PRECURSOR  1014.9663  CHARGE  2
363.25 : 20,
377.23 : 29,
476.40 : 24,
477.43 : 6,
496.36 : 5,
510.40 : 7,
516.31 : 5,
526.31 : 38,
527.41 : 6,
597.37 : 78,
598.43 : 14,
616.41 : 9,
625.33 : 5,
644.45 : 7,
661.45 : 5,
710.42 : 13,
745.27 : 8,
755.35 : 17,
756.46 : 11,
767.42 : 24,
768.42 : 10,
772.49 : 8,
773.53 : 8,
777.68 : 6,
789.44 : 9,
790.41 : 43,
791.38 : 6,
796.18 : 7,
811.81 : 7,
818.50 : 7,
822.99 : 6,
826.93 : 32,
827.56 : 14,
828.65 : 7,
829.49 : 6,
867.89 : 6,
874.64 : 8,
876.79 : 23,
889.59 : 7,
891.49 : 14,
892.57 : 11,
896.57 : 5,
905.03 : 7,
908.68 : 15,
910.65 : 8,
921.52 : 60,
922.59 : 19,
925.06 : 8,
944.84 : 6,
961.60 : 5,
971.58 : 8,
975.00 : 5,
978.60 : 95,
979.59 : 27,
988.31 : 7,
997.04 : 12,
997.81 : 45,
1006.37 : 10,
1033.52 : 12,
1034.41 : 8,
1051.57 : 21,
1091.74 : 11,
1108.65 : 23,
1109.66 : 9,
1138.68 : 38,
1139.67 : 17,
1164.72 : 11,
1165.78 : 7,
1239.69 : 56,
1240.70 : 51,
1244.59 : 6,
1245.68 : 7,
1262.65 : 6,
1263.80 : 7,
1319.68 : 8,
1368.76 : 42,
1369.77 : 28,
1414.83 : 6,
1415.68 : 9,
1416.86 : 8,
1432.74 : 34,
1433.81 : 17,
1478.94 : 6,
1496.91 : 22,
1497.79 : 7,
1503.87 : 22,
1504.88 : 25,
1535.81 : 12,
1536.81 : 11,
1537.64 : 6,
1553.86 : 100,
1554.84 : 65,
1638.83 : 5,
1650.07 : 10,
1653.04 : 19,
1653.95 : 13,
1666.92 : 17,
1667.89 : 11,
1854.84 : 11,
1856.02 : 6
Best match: [+57.0215]-YGVVGQETC[+57.0215]GPGGIAYGMR (low, 60%); anything else (low, 40%)
Peaks accounted for:
363.25	y3
377.23	b3
476.40	b4
477.43	b4 iso1
526.31	y4
527.41	y4 iso1
597.37	y5
598.43	y5 iso1
644.45	b6-NH3
661.45	b6
710.42	y6
767.42	y7
768.42	y7 iso1
772.49	b7-H2O
777.68	y15++
790.41	b7
791.38	b7 iso1
826.93	y16++
874.64	b8-NH3
876.79	y17++
891.49	b8
905.03	y18++
921.52	y9
922.59	y9 iso1
961.60	y10-NH3
978.60	y10
979.59	y10 iso1
1006.37	parent-H2O++
1033.52	b9-H2O
1034.41	b9-H2O iso1
1051.57	b9
1108.65	b10
1109.66	b10 iso1
1138.68	y11
1139.67	y11 iso1
1239.69	y12
1240.70	y12 iso1
1244.59	b12-H2O
1245.68	b12-NH3
1262.65	b12
1319.68	b13
1368.76	y13
1369.77	y13 iso1
1414.83	b14-H2O
1415.68	b14-NH3
1416.86	b14-NH3 iso1
1432.74	b14
1433.81	b14 iso1
1478.94	y14-H2O
1496.91	y14
1497.79	y14 iso1
1503.87	b15
1504.88	b15 iso1
1535.81	y15-H2O
1536.81	y15-H2O iso1
1553.86	y15
1554.84	y15 iso1
1638.83	a16
1653.04	y16
1653.95	y16 iso1
1666.92	b16
1667.89	b16 iso1
1854.84	b18
1856.02	b18 iso1

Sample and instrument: Biological source: Bacillus subtilis subsp. subtilis str. 168. Conditions of this sample: strain: 168 trp+; material: cells; extract: trypsin digest; method: LTQ Orbitrap Elite, CID. The protein sample was treated with trypsin for digestion. The fragmentation method was CID. MS2 resolution: low (0.5 m/z tolerance).